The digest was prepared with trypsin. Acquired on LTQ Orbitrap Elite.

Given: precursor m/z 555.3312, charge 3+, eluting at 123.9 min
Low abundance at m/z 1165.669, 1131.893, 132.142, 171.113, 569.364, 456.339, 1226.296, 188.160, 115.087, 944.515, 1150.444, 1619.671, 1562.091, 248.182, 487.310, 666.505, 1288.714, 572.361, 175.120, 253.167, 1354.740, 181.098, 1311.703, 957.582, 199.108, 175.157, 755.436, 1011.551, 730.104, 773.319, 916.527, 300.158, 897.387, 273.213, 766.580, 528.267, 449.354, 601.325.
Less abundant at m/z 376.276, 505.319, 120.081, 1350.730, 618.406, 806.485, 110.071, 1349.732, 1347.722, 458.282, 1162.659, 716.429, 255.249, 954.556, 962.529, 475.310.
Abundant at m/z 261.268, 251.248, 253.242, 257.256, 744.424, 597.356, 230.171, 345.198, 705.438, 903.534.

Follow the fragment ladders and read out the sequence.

Precursor at m/z 555.3312 and 3+, hence neutral mass 1662.972 Da.

The y ions, taken from the C-terminus, build up from water plus a proton (19.018):
y1 376.276: +357.258 = K(+229.16)
y2 505.319: +129.043 = E
y3 618.406: +113.087 = L/I
y4 705.438: +87.032 = S
y5 806.485: +101.047 = T
y6 903.534: +97.049 = P
From the last y ion to the intact peptide (MH+): 760.45 = residues left unassigned

The b ions, taken from the N-terminus, build up from a proton (1.007):
b1 345.198: +344.191 = D with the terminal +229.16
b2 458.282: +113.084 = L/I
b? 1288.714: +830.432 = residues left unassigned
What is left from the last b ion to MH+ less water: 357.25 = K(+229.16)

The complement of y 903.534 lies 303.17 from b 458.282: a gap (could be F + R, in either order)

Sequence with mass gaps: [+229.1629]-DL(303.17 Da)PTSLEK[+229.1629]. L stands for leucine or isoleucine, which have the same mass.

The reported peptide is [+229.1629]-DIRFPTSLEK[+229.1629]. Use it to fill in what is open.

The gap of 303.17 is RF, calculated 303.170.
Its calculated mass is 1662.971 Da, and the precursor gives 1662.972.

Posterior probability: 0.99
Peak assignments: imm. F at 120.081; intact tag at 230.171; y2++ at 253.167; b1 at 345.198; y1 at 376.276; b2 at 458.282; y2-H2O at 487.310; y2 at 505.319; int. PTSLE at 528.267; b3-NH3 at 597.356; y3 at 618.406; y4 at 705.438; b4-NH3 at 744.424; y5 at 806.485; y6 at 903.534; b9 at 1288.714